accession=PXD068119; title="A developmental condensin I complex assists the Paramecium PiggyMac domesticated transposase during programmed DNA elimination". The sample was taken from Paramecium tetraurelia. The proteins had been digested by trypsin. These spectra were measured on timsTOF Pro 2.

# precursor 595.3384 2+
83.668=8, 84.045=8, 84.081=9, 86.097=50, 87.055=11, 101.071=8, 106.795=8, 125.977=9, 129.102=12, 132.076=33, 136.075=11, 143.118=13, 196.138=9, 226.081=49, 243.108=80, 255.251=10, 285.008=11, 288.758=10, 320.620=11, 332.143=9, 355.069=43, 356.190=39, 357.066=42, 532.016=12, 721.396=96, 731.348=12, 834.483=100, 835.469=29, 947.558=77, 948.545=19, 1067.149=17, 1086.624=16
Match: NQLLSAQLFR
ID confidence: fairly confident
Lower-ranked matches: none close
Modifications: none; Molecular formula: C53H88N16O15; Precursor error: +0.6 ppm; Intensity explained: 60%; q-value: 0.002; Measured neutral mass: 1188.662 Da; Stretches of unproven order: N1-Q2, S5-R10
What each peak is:
  84.045 imm Q-NH3
  86.097 imm L/I
  87.055 a1+
  101.071 imm Q
  226.081 b2-NH3+
  243.108 b2+
  356.190 b3+
  721.396 y6+
  834.483 y7+
  947.558 y8+